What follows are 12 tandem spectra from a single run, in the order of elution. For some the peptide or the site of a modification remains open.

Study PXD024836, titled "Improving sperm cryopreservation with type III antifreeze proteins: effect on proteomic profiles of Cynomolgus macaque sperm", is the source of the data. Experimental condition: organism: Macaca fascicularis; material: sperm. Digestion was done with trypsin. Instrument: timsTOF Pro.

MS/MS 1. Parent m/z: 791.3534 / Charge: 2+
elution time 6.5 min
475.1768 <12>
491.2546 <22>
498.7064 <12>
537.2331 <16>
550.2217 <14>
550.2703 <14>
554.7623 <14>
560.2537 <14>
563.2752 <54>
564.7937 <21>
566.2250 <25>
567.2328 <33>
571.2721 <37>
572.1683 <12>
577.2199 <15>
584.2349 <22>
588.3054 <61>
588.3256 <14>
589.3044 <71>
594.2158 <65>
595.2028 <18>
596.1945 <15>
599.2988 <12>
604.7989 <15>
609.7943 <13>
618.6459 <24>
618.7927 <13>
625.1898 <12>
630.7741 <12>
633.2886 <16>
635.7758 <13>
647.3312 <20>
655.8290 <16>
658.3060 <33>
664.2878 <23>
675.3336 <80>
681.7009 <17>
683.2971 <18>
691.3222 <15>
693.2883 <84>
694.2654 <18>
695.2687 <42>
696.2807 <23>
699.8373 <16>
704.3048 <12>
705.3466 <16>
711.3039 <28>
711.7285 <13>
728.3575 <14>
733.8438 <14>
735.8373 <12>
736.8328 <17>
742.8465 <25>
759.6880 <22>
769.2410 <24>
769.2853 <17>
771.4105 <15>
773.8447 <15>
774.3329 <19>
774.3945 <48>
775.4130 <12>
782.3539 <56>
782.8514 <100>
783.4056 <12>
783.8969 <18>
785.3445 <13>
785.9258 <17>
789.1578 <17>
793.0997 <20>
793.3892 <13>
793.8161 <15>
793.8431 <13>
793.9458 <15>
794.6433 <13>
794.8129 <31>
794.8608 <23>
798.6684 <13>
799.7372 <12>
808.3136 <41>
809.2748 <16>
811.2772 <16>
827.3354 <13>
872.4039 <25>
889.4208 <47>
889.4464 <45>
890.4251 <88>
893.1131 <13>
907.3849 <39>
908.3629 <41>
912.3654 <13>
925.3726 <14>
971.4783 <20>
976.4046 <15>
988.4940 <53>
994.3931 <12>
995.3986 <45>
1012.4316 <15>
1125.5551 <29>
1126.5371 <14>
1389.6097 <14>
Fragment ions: 491.2546 [y4] | 588.3054 [y5] | 675.3336 [y6] | 774.3945 [y7] | 889.4464 [y8] | 988.4940 [y9] | 1125.5551 [y10] | 563.2752 [y10(2+)] | 655.8290 [y12(2+)] | 733.8438 [y14(2+)] | 594.2158 [b6] | 693.2883 [b7] | 808.3136 [b8] | 907.3849 [b9] | 704.3048 [b14(2+)] | 571.2721 [y5-17] | 658.3060 [y6-17] | 872.4039 [y8-17] | 971.4783 [y9-17] | 554.7623 [y10-17(2+)] | 618.7927 [y11-17(2+)] | 976.4046 [b10-18] | 537.2331 [b11-18(2+)] | 1389.6097 [b14-18] | 566.2250 [a6] | 782.3539 [parent-18(2+)] | 782.8514 [parent-17(2+)]
Assignment: DS[Dehydrated]SGQHVDVSPTSQR
How sure: 0.35
Close rivals: DSS[Dehydrated]GQHVDVSPTSQR, probability 0.35; D[Dehydrated]SSGQHVDVSPTSQR, probability 0.20
Too few site-determining ions to place the modification firmly.

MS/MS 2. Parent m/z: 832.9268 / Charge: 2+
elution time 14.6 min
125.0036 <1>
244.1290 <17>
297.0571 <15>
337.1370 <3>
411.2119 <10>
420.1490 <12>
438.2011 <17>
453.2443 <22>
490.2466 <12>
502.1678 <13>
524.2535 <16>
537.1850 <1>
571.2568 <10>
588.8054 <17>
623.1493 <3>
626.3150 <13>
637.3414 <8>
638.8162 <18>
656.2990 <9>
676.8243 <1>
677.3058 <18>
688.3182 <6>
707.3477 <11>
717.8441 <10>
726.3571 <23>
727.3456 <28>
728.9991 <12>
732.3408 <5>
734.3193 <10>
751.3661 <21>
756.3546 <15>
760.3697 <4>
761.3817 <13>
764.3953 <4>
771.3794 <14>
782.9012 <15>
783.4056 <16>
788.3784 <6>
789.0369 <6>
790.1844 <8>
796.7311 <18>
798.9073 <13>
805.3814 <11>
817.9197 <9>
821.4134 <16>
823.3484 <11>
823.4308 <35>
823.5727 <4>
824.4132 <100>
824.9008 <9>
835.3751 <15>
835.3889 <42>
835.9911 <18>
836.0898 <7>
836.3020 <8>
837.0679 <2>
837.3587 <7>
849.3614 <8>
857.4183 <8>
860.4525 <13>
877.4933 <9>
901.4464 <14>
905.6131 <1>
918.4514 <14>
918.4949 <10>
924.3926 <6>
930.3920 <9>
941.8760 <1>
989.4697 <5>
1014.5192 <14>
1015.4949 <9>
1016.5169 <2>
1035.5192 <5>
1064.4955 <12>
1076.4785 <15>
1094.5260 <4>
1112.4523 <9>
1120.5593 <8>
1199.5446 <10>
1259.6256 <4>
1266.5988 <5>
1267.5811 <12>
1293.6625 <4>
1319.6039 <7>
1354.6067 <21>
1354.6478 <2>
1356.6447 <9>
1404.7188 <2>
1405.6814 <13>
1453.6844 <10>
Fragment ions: no assignments
Assignment: not identified

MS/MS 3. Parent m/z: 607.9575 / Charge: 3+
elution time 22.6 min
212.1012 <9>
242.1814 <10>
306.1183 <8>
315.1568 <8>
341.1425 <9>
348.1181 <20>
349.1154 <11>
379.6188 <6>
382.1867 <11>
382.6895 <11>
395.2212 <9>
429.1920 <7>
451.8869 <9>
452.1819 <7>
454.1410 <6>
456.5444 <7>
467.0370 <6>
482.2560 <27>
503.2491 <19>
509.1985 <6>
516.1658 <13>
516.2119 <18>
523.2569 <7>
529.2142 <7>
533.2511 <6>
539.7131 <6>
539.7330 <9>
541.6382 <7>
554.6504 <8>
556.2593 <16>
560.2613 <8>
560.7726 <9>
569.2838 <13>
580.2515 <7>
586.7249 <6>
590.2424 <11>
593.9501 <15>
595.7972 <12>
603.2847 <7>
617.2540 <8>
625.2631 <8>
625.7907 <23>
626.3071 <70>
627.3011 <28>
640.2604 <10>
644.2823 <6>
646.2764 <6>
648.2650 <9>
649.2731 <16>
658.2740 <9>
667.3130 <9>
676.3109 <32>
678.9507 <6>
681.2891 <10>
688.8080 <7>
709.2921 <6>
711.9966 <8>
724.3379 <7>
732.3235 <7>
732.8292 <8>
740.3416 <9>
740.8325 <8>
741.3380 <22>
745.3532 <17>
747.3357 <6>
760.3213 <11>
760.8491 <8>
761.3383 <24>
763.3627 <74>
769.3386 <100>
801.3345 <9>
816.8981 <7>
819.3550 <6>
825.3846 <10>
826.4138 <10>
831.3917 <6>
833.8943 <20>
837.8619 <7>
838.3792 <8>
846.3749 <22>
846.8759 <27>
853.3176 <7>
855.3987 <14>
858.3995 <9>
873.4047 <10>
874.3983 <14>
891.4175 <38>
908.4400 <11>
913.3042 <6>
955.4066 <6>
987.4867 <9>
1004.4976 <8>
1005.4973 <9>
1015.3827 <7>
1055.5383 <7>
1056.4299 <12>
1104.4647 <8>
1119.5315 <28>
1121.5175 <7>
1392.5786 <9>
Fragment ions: 395.2212 [y3] | 482.2560 [y4] | 569.2838 [y5] | 626.3071 [y6] | 763.3627 [y7] | 382.1867 [y7(2+)] | 891.4175 [y8] | 1004.4976 [y9] | 1119.5315 [y10] | 560.2613 [y10(2+)] | 625.7907 [y11(2+)] | 676.3109 [y12(2+)] | 740.8325 [y13(2+)] | 769.3386 [y14(2+)] | 627.3011 [b11(2+)] | 838.3792 [b15(2+)] | 745.3532 [y7-18] | 873.4047 [y8-18] | 874.3983 [y8-17] | 987.4867 [y9-17] | 667.3130 [y12-18(2+)] | 732.3235 [y13-17(2+)] | 846.3749 [y15-17(2+)] | 801.3345 [b7-17] | 348.1181 [internal TMD] | 732.8292 [y13-17(2+) iso1] | 846.8759 [y15-17(2+) iso1] | 1005.4973 [y9 iso1]
Assignment: LK[Carbamyl]GETMDLQHGSSFTK
How sure: 0.85
Close rivals: [Carbamyl]-LKGETMDLQHGSSFTK, probability 0.05
Too few site-determining ions to place the modification firmly.
Theoretical neutral mass: 1820.8727 Da; Explained intensity: 49%

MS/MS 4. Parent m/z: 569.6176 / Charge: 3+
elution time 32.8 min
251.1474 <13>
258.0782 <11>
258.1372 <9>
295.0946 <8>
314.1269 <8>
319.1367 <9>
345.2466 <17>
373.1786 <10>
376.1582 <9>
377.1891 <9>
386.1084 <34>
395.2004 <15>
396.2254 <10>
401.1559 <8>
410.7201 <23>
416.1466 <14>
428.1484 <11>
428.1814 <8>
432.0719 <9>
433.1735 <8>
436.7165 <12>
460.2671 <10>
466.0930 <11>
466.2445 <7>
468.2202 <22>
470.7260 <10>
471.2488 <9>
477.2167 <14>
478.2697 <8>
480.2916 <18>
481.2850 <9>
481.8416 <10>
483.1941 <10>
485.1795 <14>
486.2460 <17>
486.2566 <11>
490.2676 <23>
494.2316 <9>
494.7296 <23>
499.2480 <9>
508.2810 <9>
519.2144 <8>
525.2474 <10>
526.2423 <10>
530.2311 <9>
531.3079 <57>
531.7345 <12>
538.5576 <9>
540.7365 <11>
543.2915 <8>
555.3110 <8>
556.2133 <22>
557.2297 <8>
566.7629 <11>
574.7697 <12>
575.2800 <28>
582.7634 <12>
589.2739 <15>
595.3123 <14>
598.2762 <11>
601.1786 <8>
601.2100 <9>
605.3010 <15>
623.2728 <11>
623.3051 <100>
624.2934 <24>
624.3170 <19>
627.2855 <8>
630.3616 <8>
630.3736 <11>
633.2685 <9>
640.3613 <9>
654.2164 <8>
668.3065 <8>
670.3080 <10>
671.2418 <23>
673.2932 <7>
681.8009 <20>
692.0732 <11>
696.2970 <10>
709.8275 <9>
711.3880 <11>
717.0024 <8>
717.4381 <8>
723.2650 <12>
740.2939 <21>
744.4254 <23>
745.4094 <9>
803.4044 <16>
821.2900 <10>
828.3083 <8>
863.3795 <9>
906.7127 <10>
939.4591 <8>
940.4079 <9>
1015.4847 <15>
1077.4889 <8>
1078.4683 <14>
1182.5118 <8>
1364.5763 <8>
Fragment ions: 345.2466 [y3] | 460.2671 [y4] | 531.3079 [y5] | 630.3736 [y6] | 744.4254 [y7] | 251.1474 [b2] | 395.2004 [b4] | 508.2810 [b5] | 623.3051 [b6] | 803.4044 [b8] | 1077.4889 [b10] | 624.2934 [b12(2+)] | 681.8009 [b13(2+)] | 1182.5118 [y11-17] | 377.1891 [b4-18] | 490.2676 [b5-18] | 605.3010 [b6-18] | 530.2311 [b10-18(2+)] | 673.2932 [b13-17(2+)] | 480.2916 [a5] | 595.3123 [a6]
Assignment: HIGSIDPT[Dehydrated]C[Carbamidomethyl]NVADVVK
How sure: 0.85
Theoretical neutral mass: 1705.8458 Da; Explained intensity: 32%

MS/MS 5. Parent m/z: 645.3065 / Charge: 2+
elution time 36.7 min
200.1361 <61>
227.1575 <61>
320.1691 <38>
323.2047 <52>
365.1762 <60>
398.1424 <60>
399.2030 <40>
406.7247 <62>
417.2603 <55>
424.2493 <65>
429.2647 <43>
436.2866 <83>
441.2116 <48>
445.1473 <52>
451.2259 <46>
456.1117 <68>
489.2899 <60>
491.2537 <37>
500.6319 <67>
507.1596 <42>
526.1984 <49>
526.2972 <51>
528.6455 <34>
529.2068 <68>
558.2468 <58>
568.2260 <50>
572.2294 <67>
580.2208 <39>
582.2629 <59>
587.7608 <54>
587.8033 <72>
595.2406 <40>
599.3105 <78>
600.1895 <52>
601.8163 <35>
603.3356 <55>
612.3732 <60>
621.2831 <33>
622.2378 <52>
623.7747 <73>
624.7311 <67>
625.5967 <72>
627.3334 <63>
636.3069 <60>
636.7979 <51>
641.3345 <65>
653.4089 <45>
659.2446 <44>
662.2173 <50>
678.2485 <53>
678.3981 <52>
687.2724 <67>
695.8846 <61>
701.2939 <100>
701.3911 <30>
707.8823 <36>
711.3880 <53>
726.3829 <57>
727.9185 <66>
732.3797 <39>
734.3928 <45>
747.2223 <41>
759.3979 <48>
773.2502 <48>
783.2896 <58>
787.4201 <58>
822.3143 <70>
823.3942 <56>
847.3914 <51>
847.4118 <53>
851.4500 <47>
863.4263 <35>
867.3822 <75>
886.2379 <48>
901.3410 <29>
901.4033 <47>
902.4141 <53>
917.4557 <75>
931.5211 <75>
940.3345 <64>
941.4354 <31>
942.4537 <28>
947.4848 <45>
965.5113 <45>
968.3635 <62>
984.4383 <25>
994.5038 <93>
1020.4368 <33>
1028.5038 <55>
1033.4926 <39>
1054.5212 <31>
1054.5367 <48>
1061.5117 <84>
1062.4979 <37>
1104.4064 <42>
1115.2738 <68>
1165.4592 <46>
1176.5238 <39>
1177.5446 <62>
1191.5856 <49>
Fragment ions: 603.3356 [y5] | 732.3797 [y6] | 847.4118 [y7] | 1061.5117 [y9] | 1176.5238 [y10] | 558.2468 [b5] | 687.2724 [b6] | 636.3069 [parent-18(2+)] | 636.7979 [parent-17(2+)]
Assignment: LN[Deamidated]DVDELDLSR
How sure: 0.40

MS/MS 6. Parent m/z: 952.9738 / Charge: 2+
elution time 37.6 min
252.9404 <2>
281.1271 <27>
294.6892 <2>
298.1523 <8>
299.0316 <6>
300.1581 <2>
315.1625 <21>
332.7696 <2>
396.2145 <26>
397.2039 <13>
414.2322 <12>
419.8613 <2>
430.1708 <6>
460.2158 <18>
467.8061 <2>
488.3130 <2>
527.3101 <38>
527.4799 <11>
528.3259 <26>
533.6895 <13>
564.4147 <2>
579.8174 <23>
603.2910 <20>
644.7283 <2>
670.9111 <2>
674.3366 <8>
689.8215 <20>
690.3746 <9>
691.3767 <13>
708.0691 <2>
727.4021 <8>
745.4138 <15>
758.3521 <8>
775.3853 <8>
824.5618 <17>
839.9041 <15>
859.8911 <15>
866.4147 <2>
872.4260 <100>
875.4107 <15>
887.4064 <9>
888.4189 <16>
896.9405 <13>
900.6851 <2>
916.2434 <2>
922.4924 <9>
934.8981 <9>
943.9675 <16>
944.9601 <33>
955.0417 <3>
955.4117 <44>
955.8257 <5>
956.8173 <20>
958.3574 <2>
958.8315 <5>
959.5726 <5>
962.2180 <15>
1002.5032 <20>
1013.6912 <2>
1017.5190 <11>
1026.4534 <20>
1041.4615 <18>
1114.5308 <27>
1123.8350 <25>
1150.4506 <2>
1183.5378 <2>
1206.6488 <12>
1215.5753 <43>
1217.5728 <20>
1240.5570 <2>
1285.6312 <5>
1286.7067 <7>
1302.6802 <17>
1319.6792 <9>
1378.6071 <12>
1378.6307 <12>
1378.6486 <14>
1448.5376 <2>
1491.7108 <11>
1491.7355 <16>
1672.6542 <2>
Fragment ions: 603.2910 [y4] | 674.3366 [y5] | 775.3853 [y6] | 872.4260 [y7] | 1114.5308 [y9] | 1215.5753 [y10] | 1378.6486 [y11] | 689.8215 [y11(2+)] | 1491.7355 [y12] | 315.1625 [b3] | 414.2322 [b4] | 527.3101 [b5] | 690.3746 [b6] | 1302.6802 [b12] | 758.3521 [y6-17] | 396.2145 [b4-18] | 397.2039 [b4-17] | 1285.6312 [b12-17] | 943.9675 [parent-18(2+)]
Assignment: LNSVIYTNQPTAQYHR
How sure: 0.99
Theoretical neutral mass: 1903.9541 Da; Explained intensity: 40%

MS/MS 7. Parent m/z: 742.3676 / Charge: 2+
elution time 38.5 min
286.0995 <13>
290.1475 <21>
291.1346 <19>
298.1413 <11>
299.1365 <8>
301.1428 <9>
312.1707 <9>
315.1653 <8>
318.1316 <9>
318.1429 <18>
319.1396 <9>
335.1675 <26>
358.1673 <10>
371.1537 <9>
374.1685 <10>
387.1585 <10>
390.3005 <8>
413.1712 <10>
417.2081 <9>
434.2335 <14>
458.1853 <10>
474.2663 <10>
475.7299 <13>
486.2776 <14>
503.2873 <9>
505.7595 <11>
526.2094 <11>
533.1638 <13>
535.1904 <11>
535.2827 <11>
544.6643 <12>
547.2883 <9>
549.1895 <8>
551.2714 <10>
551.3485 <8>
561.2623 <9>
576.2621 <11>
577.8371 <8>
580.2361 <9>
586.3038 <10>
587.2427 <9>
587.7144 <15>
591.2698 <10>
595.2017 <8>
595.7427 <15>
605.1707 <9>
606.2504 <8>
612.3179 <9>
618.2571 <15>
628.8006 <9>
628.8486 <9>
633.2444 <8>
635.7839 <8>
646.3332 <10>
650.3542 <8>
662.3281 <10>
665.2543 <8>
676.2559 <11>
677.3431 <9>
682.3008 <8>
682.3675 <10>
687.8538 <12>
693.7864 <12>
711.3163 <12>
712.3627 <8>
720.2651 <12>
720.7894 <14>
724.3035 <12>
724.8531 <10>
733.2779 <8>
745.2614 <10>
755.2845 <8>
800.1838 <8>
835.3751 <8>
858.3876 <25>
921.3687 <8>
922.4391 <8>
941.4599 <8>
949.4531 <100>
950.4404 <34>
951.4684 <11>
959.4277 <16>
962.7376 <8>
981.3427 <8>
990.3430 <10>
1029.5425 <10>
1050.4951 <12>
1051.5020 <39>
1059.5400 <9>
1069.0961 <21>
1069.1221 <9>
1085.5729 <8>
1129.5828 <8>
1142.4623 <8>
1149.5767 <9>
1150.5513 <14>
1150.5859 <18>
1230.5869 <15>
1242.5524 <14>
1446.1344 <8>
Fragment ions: 503.2873 [y4] | 650.3542 [y5] | 949.4531 [y8] | 1050.4951 [y9] | 1149.5767 [y10] | 335.1675 [b2] | 434.2335 [b3] | 535.2827 [b4] | 835.3751 [y7-17] | 318.1429 [b2-17] | 417.2081 [b3-17]
Assignment: K[Carbamyl]YVTPSDFDQLK
How sure: 0.40

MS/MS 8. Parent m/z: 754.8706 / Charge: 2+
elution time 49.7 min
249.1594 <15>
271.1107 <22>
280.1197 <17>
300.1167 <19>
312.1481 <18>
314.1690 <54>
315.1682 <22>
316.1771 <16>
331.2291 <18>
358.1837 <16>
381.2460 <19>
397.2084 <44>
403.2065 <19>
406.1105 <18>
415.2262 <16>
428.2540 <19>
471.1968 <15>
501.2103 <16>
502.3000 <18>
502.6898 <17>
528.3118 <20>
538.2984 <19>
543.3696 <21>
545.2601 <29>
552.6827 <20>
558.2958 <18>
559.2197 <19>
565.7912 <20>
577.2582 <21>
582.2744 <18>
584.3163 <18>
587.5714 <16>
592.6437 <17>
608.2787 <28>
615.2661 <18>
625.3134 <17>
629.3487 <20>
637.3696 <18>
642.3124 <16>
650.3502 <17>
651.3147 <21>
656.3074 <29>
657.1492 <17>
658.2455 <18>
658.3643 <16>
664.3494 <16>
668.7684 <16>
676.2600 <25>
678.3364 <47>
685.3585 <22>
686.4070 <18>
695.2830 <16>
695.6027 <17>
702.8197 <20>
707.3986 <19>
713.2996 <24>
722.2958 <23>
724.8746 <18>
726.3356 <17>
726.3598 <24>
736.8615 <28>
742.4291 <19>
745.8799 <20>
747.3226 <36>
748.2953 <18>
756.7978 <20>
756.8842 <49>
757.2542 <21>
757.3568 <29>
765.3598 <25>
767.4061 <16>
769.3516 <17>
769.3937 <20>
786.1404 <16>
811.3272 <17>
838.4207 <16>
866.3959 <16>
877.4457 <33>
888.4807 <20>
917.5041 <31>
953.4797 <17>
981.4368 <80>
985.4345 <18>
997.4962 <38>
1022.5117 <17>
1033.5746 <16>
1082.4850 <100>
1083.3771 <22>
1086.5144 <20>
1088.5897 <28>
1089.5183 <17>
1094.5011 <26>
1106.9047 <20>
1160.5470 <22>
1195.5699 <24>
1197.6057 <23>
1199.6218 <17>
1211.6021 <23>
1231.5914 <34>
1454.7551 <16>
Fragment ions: 403.2065 [y3] | 678.3364 [y5] | 765.3598 [y6] | 981.4368 [y8] | 1082.4850 [y9] | 1195.5699 [y10] | 314.1690 [b3] | 625.3134 [b6-18] | 726.3598 [b7-18] | 1089.5183 [b10-17]
Assignment: Q[Deamidated]LAITDTSFQMPR
How sure: 0.85
Theoretical neutral mass: 1507.7341 Da; Explained intensity: 18%

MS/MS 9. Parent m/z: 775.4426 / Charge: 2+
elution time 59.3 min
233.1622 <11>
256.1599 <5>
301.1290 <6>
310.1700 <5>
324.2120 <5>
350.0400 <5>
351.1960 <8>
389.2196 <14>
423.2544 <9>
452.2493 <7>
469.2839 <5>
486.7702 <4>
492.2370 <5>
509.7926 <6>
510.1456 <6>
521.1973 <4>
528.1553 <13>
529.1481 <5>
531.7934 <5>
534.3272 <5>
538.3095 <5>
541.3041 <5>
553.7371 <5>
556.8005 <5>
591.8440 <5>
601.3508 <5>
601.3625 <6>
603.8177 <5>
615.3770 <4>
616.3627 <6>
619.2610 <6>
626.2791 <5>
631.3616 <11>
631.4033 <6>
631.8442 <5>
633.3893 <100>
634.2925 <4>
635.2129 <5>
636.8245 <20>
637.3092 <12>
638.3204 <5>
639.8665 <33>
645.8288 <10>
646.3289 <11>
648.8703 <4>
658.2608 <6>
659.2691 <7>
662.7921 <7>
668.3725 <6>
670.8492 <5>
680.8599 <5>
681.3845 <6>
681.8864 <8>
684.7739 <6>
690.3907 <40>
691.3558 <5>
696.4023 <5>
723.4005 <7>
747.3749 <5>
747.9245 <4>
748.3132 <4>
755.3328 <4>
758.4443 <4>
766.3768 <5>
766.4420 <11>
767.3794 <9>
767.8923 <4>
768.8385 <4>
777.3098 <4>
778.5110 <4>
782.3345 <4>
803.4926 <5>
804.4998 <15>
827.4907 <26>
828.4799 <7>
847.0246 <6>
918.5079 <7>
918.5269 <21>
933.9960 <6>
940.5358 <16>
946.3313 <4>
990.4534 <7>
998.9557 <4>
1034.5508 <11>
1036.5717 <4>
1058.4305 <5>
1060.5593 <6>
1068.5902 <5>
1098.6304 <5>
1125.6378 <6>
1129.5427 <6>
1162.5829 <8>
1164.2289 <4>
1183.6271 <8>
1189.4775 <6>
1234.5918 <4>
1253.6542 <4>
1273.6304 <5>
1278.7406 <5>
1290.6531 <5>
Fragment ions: no assignments
Assignment: no confident match

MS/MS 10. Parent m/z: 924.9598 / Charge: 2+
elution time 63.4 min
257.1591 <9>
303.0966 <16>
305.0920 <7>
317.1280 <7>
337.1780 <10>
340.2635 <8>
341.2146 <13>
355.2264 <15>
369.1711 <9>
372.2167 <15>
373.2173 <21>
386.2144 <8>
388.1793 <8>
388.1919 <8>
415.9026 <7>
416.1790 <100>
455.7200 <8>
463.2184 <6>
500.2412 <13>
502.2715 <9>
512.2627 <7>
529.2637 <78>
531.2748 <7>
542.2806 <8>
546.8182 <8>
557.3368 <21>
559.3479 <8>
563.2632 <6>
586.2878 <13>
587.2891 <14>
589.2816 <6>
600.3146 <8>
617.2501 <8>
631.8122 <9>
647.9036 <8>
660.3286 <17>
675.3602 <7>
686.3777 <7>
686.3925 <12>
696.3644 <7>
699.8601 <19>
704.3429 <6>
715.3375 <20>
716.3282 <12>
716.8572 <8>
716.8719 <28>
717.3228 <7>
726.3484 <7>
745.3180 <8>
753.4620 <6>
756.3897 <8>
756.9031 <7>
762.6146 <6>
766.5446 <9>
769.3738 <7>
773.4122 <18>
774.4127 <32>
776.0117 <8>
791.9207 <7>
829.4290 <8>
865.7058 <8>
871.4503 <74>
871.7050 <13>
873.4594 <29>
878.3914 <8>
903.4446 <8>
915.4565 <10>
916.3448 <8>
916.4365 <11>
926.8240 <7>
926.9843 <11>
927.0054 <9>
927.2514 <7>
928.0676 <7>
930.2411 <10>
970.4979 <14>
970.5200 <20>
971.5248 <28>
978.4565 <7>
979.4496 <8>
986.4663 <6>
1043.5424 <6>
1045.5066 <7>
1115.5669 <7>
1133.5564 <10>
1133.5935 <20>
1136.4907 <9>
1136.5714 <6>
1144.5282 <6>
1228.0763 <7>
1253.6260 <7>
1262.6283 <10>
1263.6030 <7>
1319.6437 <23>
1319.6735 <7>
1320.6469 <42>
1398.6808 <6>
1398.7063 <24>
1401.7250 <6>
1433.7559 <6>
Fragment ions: 372.2167 [y3] | 557.3368 [y5] | 686.3777 [y6] | 871.4503 [y8] | 970.5200 [y9] | 1133.5935 [y10] | 1262.6283 [y11] | 631.8122 [y11(2+)] | 1319.6735 [y12] | 660.3286 [y12(2+)] | 716.8719 [y13(2+)] | 773.4122 [y14(2+)] | 587.2891 [b5] | 716.3282 [b6] | 978.4565 [b8] | 257.1591 [y2-18] | 1115.5669 [y10-18] | 829.4290 [y15-17(2+)] | 512.2627 [b4-18] | 916.4365 [parent-17(2+)] | 463.2184 [internal LGEY]
Assignment: [Carbamyl]-MELLGEYVGQEGKPQK
How sure: 0.85
Theoretical neutral mass: 1847.9087 Da; Explained intensity: 25%

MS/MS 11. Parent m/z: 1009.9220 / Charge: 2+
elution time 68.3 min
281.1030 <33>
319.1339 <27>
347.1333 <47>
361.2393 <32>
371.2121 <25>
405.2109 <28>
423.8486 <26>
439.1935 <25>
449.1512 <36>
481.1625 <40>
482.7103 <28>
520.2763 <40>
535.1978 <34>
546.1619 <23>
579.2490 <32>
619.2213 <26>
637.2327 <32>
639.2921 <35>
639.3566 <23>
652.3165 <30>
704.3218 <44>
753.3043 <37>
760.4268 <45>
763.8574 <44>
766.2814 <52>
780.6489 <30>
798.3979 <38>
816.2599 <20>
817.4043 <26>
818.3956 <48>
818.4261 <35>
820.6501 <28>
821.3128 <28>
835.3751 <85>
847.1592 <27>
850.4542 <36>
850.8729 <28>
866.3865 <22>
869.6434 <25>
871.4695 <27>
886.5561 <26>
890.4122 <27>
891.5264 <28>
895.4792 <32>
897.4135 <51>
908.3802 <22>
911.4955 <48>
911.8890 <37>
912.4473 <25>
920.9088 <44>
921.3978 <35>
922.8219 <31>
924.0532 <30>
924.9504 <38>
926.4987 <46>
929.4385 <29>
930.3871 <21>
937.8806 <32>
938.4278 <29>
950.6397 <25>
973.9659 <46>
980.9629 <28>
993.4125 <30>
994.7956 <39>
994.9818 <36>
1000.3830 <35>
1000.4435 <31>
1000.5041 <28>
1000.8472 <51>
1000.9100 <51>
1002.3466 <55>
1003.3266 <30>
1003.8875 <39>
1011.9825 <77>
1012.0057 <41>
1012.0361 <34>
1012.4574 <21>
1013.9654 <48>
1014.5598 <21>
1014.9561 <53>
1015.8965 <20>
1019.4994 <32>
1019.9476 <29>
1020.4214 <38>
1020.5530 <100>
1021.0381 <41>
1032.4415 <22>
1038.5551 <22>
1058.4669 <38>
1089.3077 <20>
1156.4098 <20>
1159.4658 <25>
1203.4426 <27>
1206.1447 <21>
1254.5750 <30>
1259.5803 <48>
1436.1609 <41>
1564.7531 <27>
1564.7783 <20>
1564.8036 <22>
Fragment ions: 405.2109 [y3] | 817.4043 [y6] | 850.8729 [y13(2+)] | 319.1339 [b3] | 637.2327 [b6] | 766.2814 [b7] | 920.9088 [b15(2+)] | 619.2213 [b6-18] | 911.8890 [b15-18(2+)] | 1000.9100 [parent-18(2+)]
Assignment: FGNC[Carbamidomethyl]GTEYC[Carbamidomethyl]LFQHILC[Carbamidomethyl]
How sure: 0.35

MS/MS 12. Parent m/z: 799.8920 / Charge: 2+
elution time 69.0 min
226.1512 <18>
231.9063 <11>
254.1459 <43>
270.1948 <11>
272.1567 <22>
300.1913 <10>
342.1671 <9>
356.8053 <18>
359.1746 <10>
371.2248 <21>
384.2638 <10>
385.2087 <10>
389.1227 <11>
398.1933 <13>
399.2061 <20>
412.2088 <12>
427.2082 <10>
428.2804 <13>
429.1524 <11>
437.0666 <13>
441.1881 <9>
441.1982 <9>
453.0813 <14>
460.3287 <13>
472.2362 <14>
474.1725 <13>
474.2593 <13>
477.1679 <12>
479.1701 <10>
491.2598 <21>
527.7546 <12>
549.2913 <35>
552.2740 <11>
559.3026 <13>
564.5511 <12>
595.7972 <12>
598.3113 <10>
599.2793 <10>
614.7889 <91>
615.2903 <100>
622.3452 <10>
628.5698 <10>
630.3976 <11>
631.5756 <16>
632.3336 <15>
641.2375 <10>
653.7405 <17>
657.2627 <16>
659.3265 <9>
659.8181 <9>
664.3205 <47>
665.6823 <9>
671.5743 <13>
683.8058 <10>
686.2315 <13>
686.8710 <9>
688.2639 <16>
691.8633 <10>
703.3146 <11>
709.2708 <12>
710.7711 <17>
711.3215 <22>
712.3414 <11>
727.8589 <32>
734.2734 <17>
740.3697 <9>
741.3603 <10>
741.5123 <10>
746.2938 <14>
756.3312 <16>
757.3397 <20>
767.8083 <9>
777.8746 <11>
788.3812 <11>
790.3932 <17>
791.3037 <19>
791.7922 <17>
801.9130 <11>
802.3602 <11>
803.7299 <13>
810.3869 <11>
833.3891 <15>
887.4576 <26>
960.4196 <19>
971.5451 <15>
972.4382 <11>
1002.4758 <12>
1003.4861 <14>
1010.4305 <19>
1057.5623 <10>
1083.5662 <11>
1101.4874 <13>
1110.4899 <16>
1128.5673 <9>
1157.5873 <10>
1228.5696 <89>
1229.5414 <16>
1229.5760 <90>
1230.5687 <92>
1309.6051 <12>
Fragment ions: 788.3812 [y7] | 887.4576 [y8] | 1002.4758 [y9] | 1228.5696 [y11] | 614.7889 [y11(2+)] | 664.3205 [y12(2+)] | 272.1567 [b3] | 371.2248 [b4] | 712.3414 [b7] | 254.1459 [b3-18] | 657.2627 [internal PEDVSE] | 615.2903 [y11(2+) iso1] | 1003.4861 [y9 iso1] | 1229.5760 [y11 iso1] | 1230.5687 [y11 iso2]
Assignment: ATVVPEDVSEVIFGH
How sure: 0.65